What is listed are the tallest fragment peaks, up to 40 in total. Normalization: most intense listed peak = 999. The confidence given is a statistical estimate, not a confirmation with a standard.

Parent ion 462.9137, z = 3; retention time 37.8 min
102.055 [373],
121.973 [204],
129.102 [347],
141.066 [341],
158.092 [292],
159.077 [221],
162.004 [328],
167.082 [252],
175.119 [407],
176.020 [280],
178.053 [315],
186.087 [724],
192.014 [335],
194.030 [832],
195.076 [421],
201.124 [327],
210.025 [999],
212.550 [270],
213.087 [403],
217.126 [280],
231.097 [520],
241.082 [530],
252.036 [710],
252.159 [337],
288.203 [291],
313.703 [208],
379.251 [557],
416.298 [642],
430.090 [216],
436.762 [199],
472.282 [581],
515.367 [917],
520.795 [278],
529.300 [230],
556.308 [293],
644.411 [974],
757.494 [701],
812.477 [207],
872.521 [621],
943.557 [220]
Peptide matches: {"EEANADLEVKIR": "99%"}
Monoisotopic mass: 1385.7151 Da | Precursor error: +3.0 ppm | Bonds covered: 9 of 11 | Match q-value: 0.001 | Measured neutral mass: 1385.719 Da | Specificity: one end was not made by the enzyme
Assignments:
- y1 +R, 175.119
- y2 +I, 288.203
- y3 +K, 416.298
- y4 +V, 515.367
- y5 +E, 644.411
- y6 +L, 757.494
- y6(2+), 379.251
- y7 +D, 872.521
- y7(2+), 436.762
- y8 +A, 943.557
- y8(2+), 472.282
- y9(2+) +N, 529.300
- y1-17, 158.092
- y5-18(2+), 313.703
- y9-17(2+), 520.795
- y10-17(2+), 556.308
- b2-18, 241.082
- a1, 102.055
- a2, 231.097
- internal-AN, 186.087

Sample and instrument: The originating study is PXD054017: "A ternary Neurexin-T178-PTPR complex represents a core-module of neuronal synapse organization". Species in the dataset: Mus musculus and Rattus norvegicus. Sample conditions: genotype: T178B knockdown (shRNA); treatment: affinity purification with anti-PTPRS; method: Q Exactive HF-X, HCD top25. Cleaved with trypsin.